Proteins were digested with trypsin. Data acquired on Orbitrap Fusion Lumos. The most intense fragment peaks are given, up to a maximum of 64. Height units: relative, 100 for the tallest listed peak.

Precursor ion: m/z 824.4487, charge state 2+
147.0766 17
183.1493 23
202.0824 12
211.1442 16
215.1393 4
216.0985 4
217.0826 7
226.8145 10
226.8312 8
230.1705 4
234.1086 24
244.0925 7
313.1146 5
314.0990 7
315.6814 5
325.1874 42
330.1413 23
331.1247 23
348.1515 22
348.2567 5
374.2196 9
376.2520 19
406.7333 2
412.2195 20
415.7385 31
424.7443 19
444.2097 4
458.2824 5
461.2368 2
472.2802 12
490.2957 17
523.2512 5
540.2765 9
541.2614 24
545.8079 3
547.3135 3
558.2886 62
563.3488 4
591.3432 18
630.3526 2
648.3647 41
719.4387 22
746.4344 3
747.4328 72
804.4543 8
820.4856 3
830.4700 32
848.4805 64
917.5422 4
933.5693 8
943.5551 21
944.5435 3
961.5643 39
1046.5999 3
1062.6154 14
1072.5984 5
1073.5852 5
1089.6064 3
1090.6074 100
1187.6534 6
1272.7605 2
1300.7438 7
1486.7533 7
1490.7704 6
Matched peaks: y1 +Q (147.0766), y2 +S (234.1086), y3 +N (348.1515), y4 +I (461.2368), y5 +P (558.2886), b1 +(tmtpro)-A (376.2520), b2 +N (490.2957), b3 +T (591.3432), b4 +G (648.3647), b5 +V (747.4328), b6 +T (848.4805), b7 +L (961.5643), b8 +E (1090.6074), b9 +P (1187.6534), b10 +I (1300.7438), y2-H2O (216.0985), y2-NH3 (217.0826), y3-H2O (330.1413), y3-NH3 (331.1247), y4-NH3 (444.2097), y5-H2O (540.2765), y5-NH3 (541.2614), b2-H2O (472.2802), b4-H2O (630.3526), b6-H2O (830.4700), b7-H2O (943.5551), b7-NH3 (944.5435), b8-H2O (1072.5984), b8-NH3 (1073.5852), a1 (348.2567), a3 (563.3488), a5 (719.4387), a6 (820.4856), a7 (933.5693), a8 (1062.6154), internal-PI-CO (183.1493), internal-NS (202.0824), internal-PI (211.1442), internal-TL (215.1393), internal-PIN (325.1874), internal-PINS (412.2195)
Match: (tmtpro)-ANTGVTLEPINSQ
ID confidence: firm
Also possible: none in contention
Chemical formula: C64[13C]7H119N17[15N]2O25
Theoretical neutral mass: 1646.8800 Da
Precursor error: +1.7 ppm
Matched intensity: 84%
Bond coverage: 12 of 12
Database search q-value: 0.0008
Precursor neutral mass: 1646.883 Da